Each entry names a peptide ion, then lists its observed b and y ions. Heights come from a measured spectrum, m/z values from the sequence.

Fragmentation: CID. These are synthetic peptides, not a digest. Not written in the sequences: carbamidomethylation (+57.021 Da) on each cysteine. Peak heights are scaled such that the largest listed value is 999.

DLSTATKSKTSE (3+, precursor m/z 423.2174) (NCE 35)
(148.0604 6) = y1
(229.1183 86) = b2
(235.0925 2) = y2
(276.1372 1) = y5^2+
(316.1503 5) = b3
(336.1401 3) = y3
(340.1847 4) = y6^2+
(359.1925 4) = b7^2+
(390.7085 7) = y7^2+
(402.7085 11) = b8^2+
(417.1980 1) = b4
(426.2271 3) = y8^2+
(464.2351 2) = y4
(476.7509 58) = y9^2+
(488.2351 2) = b5
(517.2798 2) = b10^2+
(520.2669 999) = y10^2+
(551.2672 20) = y5
(560.7958 15) = b11^2+
(576.8090 8) = y11^2+
(589.2828 1) = b6
(679.3621 1) = y6
(717.3777 1) = b7
(780.4098 1) = y7
(804.4098 1) = b8
(851.4469 1) = y8
(932.5048 1) = b9
(952.4946 1) = y9

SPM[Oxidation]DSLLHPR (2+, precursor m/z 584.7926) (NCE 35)
(175.1190 77) = y1
(185.0921 31) = b2
(272.1717 999) = y2
(318.2030 20) = y5^2+
(332.1275 38) = b3
(361.7190 158) = y6^2+
(409.2306 962) = y3
(419.2325 13) = y7^2+
(447.1544 268) = b4
(449.2104 7) = b8^2+
(492.7502 490) = y8^2+
(497.7368 32) = b9^2+
(522.3147 478) = y4
(534.1865 85) = b5
(541.2766 444) = y9^2+
(635.3987 212) = y5
(647.2705 93) = b6
(722.4308 480) = y6
(760.3546 250) = b7
(837.4577 409) = y7
(897.4135 761) = b8
(984.4931 156) = y8
(994.4662 31) = b9
(1081.5459 1) = y9

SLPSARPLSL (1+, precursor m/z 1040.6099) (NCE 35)
(298.1761 26) = b3
(429.2708 194) = y4
(456.2453 32) = b5
(585.3719 97) = y5
(612.3464 999) = b6
(656.4090 161) = y6
(709.3992 40) = b7
(743.4410 44) = y7
(822.4832 241) = b8
(840.4938 345) = y8
(909.5153 442) = b9
(953.5778 30) = y9

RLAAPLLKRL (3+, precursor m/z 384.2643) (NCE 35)
(132.1019 7) = y1
(171.1184 1) = b3^2+
(206.6370 2) = b4^2+
(208.6526 27) = y3^2+
(255.1634 193) = b5^2+
(265.1947 149) = y4^2+
(270.1924 6) = b2
(288.2030 77) = y2
(311.7054 11) = b6^2+
(321.7367 5) = y5^2+
(341.2296 206) = b3
(368.2474 12) = b7^2+
(370.2631 403) = y6^2+
(405.7816 21) = y7^2+
(412.2667 999) = b4
(416.2980 548) = y3
(432.2949 1) = b8^2+
(441.3002 28) = y8^2+
(497.8422 34) = y9^2+
(509.3195 26) = b5
(510.3455 19) = b9^2+
(529.3820 672) = y4
(622.4035 323) = b6
(642.4661 120) = y5
(735.4875 26) = b7
(739.5189 39) = y6
(810.5560 5) = y7
(863.5825 1) = b8
(881.5931 7) = y8

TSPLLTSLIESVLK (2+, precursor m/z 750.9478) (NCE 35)
(260.1969 18) = y2
(286.1397 8) = b3
(359.2653 16) = y3
(399.2238 31) = b4
(401.2577 41) = y7^2+
(446.2973 66) = y4
(495.2975 20) = y9^2+
(512.3079 48) = b5
(575.3399 141) = y5
(608.3816 10) = y11^2+
(613.3555 30) = b6
(656.9080 999) = y12^2+
(688.4240 251) = y6
(700.3876 79) = b7
(700.4240 79) = y13^2+
(801.5081 72) = y7
(813.4716 74) = b8
(888.5400 102) = y8
(926.5557 99) = b9
(989.5878 178) = y9
(1055.5983 39) = b10
(1102.6718 71) = y10
(1142.6304 7) = b11
(1215.7559 7) = y11
(1241.6987 24) = b12
(1312.8086 27) = y12
(1354.7828 34) = b13
(1399.8407 1) = y13

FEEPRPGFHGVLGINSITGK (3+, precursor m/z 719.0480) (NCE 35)
(204.1343 4) = y2
(253.1527 1) = y5^2+
(277.1183 81) = b2
(305.1819 51) = y3
(330.1610 1) = b5^2+
(366.7162 4) = y7^2+
(395.2269 1) = y8^2+
(406.1609 42) = b3
(407.1981 6) = b7^2+
(418.2660 13) = y4
(451.7689 8) = y9^2+
(480.7323 16) = b8^2+
(503.2137 1) = b4
(505.2980 37) = y5
(529.8138 3) = y11^2+
(549.2618 209) = b9^2+
(577.7725 326) = b10^2+
(598.3433 114) = y12^2+
(619.3409 124) = y6
(627.3067 999) = b11^2+
(659.3148 56) = b5
(671.8775 10) = y13^2+
(683.8488 711) = b12^2+
(700.3882 6) = y14^2+
(732.4250 101) = y7
(748.9146 71) = y15^2+
(756.3675 6) = b6
(768.9016 112) = b14^2+
(789.4465 600) = y8
(813.3890 17) = b7
(825.9230 68) = b15^2+
(826.9652 27) = y16^2+
(869.4390 45) = b16^2+
(875.4916 534) = y17^2+
(902.5306 540) = y9
(925.9810 83) = b17^2+
(940.0129 177) = y18^2+
(960.4574 114) = b8
(976.5049 82) = b18^2+
(1001.5990 102) = y10
(1005.0156 89) = b19^2+
(1058.6205 234) = y11
(1097.5164 26) = b9
(1154.5377 5) = b10
(1195.6793 3) = y12
(1253.6062 5) = b11
(1366.6902 2) = b12
(1423.7117 2) = b13
(1536.7958 4) = b14

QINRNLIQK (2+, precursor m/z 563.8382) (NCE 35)
(242.1499 64) = b2
(251.1734 14) = y4^2+
(256.6506 10) = b4^2+
(275.1714 104) = y2
(356.1928 19) = b3
(370.2141 94) = b6^2+
(386.2454 20) = y6^2+
(388.2554 68) = y3
(426.7561 96) = b7^2+
(443.2669 357) = y7^2+
(499.8089 999) = y8^2+
(501.3395 156) = y4
(512.2939 137) = b4
(615.3824 43) = y5
(626.3369 75) = b5
(739.4210 203) = b6
(771.4835 86) = y6
(852.5050 429) = b7
(885.5265 81) = y7
(980.5636 411) = b8
(998.6105 234) = y8

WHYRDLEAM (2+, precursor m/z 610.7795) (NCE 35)
(221.0954 39) = y2
(322.1586 8) = b4^2+
(324.1455 197) = b2
(350.1380 29) = y3
(379.6721 32) = b5^2+
(436.2141 62) = b6^2+
(449.2104 12) = y7^2+
(463.2221 47) = y4
(487.2088 74) = b3
(500.7354 449) = b7^2+
(517.7398 177) = y8^2+
(536.2540 999) = b8^2+
(578.2490 502) = y5
(643.3099 22) = b4
(734.3502 65) = y6
(758.3369 57) = b5
(871.4210 59) = b6
(897.4135 325) = y7
(1000.4636 80) = b7
(1034.4724 17) = y8
(1071.5006 60) = b8

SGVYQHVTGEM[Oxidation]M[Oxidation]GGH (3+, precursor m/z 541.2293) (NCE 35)
(156.0768 4) = y1
(209.0812 6) = y4^2+
(213.0982 4) = y2
(244.1292 103) = b3
(270.1197 13) = y3
(282.5989 18) = y5^2+
(336.6586 5) = b6^2+
(347.1202 7) = y6^2+
(375.6309 57) = y7^2+
(386.1928 26) = b7^2+
(407.1925 23) = b4
(417.1551 48) = y4
(426.1548 73) = y8^2+
(436.7167 91) = b8^2+
(465.2274 16) = b9^2+
(475.6890 15) = y9^2+
(529.7487 62) = b10^2+
(535.2511 10) = b5
(564.1905 60) = y5
(603.2664 23) = b11^2+
(608.2477 131) = y11^2+
(672.3100 59) = b6
(676.7841 8) = b12^2+
(689.7794 999) = y12^2+
(693.2331 20) = y6
(705.2949 6) = b13^2+
(733.8056 12) = b14^2+
(739.3136 334) = y13^2+
(750.2545 134) = y7
(767.8243 109) = y14^2+
(771.3784 32) = b7
(851.3022 76) = y8
(872.4261 35) = b8
(929.4476 7) = b9
(950.3706 14) = y9
(1058.4901 7) = b10
(1087.4296 8) = y10
(1205.5255 1) = b11

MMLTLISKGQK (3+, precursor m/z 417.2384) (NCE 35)
(147.1128 7) = y1
(263.0883 105) = b2
(274.1635 9) = y5^2+
(275.1714 5) = y2
(330.7056 7) = y6^2+
(332.1928 9) = y3
(376.1723 11) = b3
(387.2476 14) = y7^2+
(437.7715 57) = y8^2+
(459.7612 5) = b8^2+
(460.2878 5) = y4
(477.2200 2) = b4
(488.2719 2) = b9^2+
(494.3135 999) = y9^2+
(547.3198 17) = y5
(552.3012 7) = b10^2+
(559.8337 697) = y10^2+
(590.3041 9) = b5
(660.4039 9) = y6
(703.3881 1) = b6
(773.4880 4) = y7
(790.4202 1) = b7
(874.5356 2) = y8
(975.5366 1) = b9
(987.6197 1) = y9